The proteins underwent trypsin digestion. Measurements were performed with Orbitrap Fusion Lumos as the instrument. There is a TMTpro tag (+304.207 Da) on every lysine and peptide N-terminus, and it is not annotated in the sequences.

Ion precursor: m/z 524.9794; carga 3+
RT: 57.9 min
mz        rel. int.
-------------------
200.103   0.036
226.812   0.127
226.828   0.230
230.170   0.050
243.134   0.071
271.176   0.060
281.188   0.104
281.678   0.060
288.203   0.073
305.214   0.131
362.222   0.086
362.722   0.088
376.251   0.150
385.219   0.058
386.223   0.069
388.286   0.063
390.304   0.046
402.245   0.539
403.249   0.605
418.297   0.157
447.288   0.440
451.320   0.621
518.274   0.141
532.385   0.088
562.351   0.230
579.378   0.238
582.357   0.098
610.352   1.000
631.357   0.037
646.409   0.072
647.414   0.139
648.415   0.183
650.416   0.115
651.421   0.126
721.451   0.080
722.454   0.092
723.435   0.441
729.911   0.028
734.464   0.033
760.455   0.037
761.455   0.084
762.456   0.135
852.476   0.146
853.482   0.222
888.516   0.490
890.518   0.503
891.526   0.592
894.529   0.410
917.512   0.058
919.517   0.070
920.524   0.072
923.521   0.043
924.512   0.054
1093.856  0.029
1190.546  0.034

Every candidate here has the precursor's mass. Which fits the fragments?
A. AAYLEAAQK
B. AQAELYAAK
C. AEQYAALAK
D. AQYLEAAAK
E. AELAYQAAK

A = AAYLEAAQK. Tally of matched b and y ions: 10 for A, 2 for B, 2 for C, 2 for D and 4 for E.

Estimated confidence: confident
Annotation: 451.320 is y1; 579.378 is y2; 650.416 is y3; 721.451 is y4; 376.251 is b1; 447.288 is b2; 610.352 is b3; 723.435 is b4; 852.476 is b5; 923.521 is b6; 562.351 is y2-NH3; 281.678 is y2-NH3++; 582.357 is a3; 305.214 is tag ion